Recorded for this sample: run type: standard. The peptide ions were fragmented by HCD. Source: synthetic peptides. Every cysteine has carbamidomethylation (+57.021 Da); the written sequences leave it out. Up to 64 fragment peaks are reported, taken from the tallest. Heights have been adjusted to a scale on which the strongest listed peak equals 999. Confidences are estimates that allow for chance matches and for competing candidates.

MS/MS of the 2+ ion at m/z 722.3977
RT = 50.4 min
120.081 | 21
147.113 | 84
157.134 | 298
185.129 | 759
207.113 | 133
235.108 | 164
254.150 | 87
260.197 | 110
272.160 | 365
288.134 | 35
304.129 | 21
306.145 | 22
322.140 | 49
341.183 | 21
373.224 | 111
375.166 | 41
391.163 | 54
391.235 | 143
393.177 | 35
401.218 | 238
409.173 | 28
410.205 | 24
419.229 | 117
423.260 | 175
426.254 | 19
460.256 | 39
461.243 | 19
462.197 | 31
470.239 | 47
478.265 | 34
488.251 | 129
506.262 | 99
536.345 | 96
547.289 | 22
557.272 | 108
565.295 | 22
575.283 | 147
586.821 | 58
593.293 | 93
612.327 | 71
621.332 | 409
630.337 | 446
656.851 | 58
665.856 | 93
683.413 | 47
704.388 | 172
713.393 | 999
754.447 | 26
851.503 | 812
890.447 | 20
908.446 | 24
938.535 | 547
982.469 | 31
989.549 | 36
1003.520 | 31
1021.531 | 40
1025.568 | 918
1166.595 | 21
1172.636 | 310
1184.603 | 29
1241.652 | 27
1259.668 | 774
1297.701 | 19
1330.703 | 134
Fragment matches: 147.11 [y(1) +K], 260.20 [y(2) +L], 423.26 [y(3) +Y], 536.35 [y(4) +L], 683.41 [y(5) +F], 754.45 [y(6) +A], 851.50 [y(7) +P], 426.25 [y(7) 2+], 938.54 [y(8) +S], 1025.57 [y(9) +S], 1172.64 [y(10) +F], 586.82 [y(10) 2+], 1259.67 [y(11) +S], 630.34 [y(11) 2+], 1330.70 [y(12) +A], 665.86 [y(12) 2+], 185.13 [b(2) +IA], 272.16 [b(3) +S], 419.23 [b(4) +F], 506.26 [b(5) +S], 593.29 [b(6) +S], 908.45 [b(9) +PAF], 1021.53 [b(10) +L], 1184.60 [b(11) +Y], 1241.65 [y(11)-H2O], 621.33 [y(11)-H2O 2+], 656.85 [y(12)-H2O 2+], 254.15 [b(3)-H2O], 401.22 [b(4)-H2O], 488.25 [b(5)-H2O], 575.28 [b(6)-H2O], 890.45 [b(9)-H2O], 1003.52 [b(10)-H2O], 1166.60 [b(11)-H2O], 157.13 [a(2)], 391.24 [a(4)], 478.27 [a(5)], 565.30 [a(6)], 713.39 [prec-H2O 2+], 207.11 [internal SF-CO], 235.11 [internal SF], 288.13 [internal ASF-H2O], 304.13 [internal SFS-H2O], 306.15 [internal ASF], 322.14 [internal SFS], 393.18 [internal ASFS], 409.17 [internal SFSS], 120.08 [imm. F]
Top candidate: IASFSSPAFLYLK - 0.99
Formula: C71H106N14O18
Cleavages seen: 12 of 12
Order not shown by the fragments: none